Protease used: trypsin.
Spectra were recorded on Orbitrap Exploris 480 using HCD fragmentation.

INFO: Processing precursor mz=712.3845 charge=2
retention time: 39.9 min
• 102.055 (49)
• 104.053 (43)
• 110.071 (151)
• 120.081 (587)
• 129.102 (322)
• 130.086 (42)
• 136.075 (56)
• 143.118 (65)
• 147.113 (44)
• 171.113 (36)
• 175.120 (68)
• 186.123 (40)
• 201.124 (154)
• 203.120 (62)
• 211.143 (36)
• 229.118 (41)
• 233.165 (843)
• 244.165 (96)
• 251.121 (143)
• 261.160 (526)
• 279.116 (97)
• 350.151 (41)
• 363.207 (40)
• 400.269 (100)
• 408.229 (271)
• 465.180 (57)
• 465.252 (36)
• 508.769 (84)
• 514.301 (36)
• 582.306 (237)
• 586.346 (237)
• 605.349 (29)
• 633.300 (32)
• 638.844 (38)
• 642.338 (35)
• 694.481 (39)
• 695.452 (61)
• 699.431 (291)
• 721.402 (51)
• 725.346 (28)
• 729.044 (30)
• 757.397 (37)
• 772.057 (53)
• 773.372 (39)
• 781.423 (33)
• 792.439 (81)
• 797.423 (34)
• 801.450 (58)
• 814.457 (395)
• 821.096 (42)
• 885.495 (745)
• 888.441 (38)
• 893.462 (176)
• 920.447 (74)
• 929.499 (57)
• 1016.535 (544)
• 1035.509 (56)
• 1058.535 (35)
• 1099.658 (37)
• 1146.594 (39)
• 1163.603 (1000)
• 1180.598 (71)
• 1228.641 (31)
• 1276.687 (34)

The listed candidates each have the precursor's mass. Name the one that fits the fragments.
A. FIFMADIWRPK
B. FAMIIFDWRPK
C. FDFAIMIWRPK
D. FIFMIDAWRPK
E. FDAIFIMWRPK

Result: A, FIFMADIWRPK. Matched b and y ions by option: 16 for A, 8 for B, 9 for C, 14 for D and 7 for E.

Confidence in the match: 0.99
Peaks accounted for:
- 104.053: M immonium
- 120.081: F immonium
- 129.102: y1-H2O
- 130.086: y1-NH3
- 147.113: y1
- 201.124: int. DI-CO
- 229.118: int. DI
- 233.165: a2
- 244.165: y2
- 251.121: int. FM-CO
- 261.160: b2
- 279.116: int. FM
- 350.151: int. FMA
- 400.269: y3
- 408.229: b3
- 465.180: int. FMAD
- 508.769: y8++
- 582.306: y9++
- 586.346: y4
- 638.844: y10++
- 699.431: y5
- 814.457: y6
- 885.495: y7
- 1016.535: y8
- 1163.603: y9
- 1180.598: b9
- 1276.687: y10
Probable second peptide in the scan: ETASFEALRPSSDMVGLEHAFNLATR [z=4] - y1 175.120, y6 721.402, y7 792.439, y8 929.499, y9 1058.535, y11 1228.641